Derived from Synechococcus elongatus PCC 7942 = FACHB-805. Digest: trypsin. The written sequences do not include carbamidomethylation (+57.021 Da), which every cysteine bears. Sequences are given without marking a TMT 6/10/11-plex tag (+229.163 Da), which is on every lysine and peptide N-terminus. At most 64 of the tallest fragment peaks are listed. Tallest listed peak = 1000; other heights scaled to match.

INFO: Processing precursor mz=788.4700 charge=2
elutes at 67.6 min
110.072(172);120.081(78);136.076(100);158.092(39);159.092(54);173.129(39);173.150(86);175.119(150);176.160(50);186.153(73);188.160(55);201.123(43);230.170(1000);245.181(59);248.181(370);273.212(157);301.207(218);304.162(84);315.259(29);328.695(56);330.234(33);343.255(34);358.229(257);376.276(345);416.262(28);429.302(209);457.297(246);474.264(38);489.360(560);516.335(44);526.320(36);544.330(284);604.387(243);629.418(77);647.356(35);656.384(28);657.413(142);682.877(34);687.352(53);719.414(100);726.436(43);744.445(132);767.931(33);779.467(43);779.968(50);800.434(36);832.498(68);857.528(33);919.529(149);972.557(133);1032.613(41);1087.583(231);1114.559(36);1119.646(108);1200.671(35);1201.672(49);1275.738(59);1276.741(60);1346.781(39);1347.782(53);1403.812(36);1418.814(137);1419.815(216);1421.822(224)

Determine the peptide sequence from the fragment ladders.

Precursor m/z = 788.4700, charge = 2+, neutral mass = 1574.925 Da.

For the y series, read from the C-terminus and start from water plus a proton (19.018):
y1 376.276: +357.258 = K(+229.16)
y2 489.360: +113.084 = L/I
y3 604.387: +115.027 = D
y4 719.414: +115.027 = D
y5 832.498: +113.084 = L/I
y6 919.529: +87.031 = S
y7 1032.613: +113.084 = L/I
y8 1119.646: +87.033 = S
y ion 1275.738: +156.092 = a mass that would fit R, or G + V
End of the y ladder to MH+: 300.19 = A with the terminal +229.16

b ladder from the N-terminus, baseline proton = 1.007:
b1 301.207: +300.200 = A with the terminal +229.16
b2 358.229: +57.022 = G
b3 457.297: +99.068 = V
b4 544.330: +87.033 = S
b5 657.413: +113.083 = L/I
b6 744.445: +87.032 = S
b7 857.528: +113.083 = L/I
b8 972.557: +115.029 = D
b9 1087.583: +115.026 = D
b10 1200.671: +113.088 = L/I
Subtracting water and the last b ion from MH+: 357.25 = K(+229.16)

The match is the peptide AGVSISIDDLK. Its calculated mass is 1574.929 Da. Caveat: nothing in these steps tells L from I.

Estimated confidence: 99%
Peak annotations: internal SI-CO (173.13); internal SI (201.12); intact tag (230.17); a1 (273.21); b1 (301.21); a2 (330.23); b2 (358.23); y1 (376.28); a3 (429.30); b3 (457.30); y2 (489.36); a4 (516.34); b4-H2O (526.32); b4 (544.33); y3 (604.39); a5 (629.42); b5 (657.41); y4 (719.41); b6-H2O (726.44); b6 (744.45); precursor-H2O++ (779.47); precursor-H2O++ isotope (779.97); y5 (832.50); b7 (857.53); y6 (919.53); b8 (972.56); y7 (1032.61); b9 (1087.58); y8 (1119.65); b10 (1200.67); b10 isotope (1201.67); y10 (1275.74); y10 isotope (1276.74)
Likely interfering peptide: AQEELQADVILVGDPDRLR, 3+, precursor 789.43. Ions: y1 (175.12); y5 (656.38); b4 (687.35); b5 (800.43); b8 (1114.56)